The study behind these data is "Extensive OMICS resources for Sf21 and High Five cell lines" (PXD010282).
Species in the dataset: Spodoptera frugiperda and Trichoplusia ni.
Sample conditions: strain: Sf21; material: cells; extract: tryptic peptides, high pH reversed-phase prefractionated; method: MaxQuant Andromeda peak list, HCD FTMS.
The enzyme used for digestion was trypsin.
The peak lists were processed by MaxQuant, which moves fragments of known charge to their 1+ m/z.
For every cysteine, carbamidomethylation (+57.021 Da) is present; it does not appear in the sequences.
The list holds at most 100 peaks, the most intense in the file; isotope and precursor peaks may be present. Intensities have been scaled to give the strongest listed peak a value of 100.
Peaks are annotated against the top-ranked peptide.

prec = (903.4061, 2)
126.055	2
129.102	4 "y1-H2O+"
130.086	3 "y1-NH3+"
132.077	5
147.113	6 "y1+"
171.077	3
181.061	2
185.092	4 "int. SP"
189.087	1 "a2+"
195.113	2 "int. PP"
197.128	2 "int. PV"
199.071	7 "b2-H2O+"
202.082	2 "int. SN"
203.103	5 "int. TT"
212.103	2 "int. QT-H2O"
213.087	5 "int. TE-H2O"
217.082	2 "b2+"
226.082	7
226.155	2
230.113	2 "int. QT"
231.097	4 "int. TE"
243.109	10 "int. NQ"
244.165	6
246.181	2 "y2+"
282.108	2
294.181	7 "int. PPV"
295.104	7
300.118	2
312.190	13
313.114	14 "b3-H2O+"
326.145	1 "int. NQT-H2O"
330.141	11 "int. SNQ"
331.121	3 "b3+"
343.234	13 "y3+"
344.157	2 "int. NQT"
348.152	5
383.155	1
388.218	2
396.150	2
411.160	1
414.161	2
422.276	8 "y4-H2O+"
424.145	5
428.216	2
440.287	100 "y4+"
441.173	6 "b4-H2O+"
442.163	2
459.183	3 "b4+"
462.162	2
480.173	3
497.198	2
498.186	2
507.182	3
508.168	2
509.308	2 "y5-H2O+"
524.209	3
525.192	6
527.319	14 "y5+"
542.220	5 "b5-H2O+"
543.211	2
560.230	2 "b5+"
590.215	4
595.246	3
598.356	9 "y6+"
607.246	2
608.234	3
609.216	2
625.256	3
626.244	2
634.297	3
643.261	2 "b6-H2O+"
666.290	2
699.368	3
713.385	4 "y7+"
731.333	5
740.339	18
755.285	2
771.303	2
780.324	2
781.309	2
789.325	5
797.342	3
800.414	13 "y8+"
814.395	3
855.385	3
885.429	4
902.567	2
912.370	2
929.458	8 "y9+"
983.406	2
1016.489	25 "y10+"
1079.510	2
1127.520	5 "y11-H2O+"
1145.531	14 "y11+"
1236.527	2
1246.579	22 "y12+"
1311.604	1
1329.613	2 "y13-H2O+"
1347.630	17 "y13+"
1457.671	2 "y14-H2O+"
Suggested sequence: ESNQTTESESDASPPVK [very high]
Mods: none
Formula: C72H116N20O34
Precursor error: +0.8 ppm
Matched intensity: 67%
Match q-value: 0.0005
Order taken from the database: E1-S2